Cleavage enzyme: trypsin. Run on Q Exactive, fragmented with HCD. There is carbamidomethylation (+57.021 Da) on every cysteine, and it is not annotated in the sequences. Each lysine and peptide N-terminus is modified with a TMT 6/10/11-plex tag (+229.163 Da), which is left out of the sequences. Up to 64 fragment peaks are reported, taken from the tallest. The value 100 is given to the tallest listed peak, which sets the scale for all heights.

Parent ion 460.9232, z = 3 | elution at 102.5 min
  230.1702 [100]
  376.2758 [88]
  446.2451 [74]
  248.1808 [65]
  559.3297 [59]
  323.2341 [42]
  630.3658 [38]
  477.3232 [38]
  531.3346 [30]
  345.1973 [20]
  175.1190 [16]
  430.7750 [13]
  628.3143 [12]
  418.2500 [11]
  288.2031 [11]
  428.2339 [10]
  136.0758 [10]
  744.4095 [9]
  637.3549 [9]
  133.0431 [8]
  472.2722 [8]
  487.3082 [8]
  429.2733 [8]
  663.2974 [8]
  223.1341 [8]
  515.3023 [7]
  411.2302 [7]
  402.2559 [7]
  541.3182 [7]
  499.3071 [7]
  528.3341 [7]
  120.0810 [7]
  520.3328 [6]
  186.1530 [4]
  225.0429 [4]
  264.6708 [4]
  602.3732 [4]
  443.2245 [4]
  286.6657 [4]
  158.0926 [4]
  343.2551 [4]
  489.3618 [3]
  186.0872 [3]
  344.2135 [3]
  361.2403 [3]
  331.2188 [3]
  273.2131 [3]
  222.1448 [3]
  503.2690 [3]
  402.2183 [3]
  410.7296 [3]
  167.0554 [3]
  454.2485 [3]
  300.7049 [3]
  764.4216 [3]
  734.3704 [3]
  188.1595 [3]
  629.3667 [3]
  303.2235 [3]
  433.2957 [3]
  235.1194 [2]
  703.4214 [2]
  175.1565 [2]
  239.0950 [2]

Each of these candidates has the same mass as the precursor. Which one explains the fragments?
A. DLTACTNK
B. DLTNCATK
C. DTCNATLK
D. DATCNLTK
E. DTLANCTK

Candidate E.

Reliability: 99%
Annotated peaks:
376.28,y1 +K
477.32,y2 +T
637.35,y3 +C
345.20,b1 +D
446.25,b2 +T
559.33,b3 +L
630.37,b4 +A
744.41,b5 +N
734.37,y4-NH3
428.23,b2-H2O
541.32,b3-H2O
418.25,a2
531.33,a3
602.37,a4
158.09,int(AN-CO)
186.09,int(AN)
133.04,imm C(cam)
230.17,intact tag